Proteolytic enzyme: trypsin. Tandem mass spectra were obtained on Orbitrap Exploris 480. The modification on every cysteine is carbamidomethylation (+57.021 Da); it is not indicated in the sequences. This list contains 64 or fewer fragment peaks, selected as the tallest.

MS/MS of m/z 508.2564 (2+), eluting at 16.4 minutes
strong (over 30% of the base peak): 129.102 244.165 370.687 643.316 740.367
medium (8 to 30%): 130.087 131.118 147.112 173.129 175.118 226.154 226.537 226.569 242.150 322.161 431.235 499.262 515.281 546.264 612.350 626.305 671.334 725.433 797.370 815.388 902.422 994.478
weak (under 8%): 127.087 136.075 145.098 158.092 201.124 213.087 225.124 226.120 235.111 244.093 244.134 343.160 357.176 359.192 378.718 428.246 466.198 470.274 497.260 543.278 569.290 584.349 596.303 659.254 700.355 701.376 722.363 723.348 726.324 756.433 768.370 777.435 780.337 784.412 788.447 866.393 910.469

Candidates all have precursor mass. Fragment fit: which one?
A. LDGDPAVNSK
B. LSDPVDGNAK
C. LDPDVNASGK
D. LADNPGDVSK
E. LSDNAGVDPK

Best fit: E
Matches among the b and y ions: 2 for A, 5 for B, 2 for C, 2 for D and 8 for E.

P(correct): 99%
Annotated peaks: y2 (244.17); y1-H2O (129.10); y1 (147.11); y5 (515.28); a2 (173.13); y1-NH3 (130.09); y9 (902.42); y8-H2O (797.37); y8 (815.39); y2-H2O (226.15); b2 (201.12); y7 (700.36); y3 (359.19); int AGVD (343.16); y6-NH3 (569.29)
Probably co-isolated: GGRVEIIANDQGHR, charge 3, m/z 507.93; its peaks: y1 (175.12); y4 (497.26); b5 (499.26); b6 (612.35); b7 (725.43); y6 (726.32)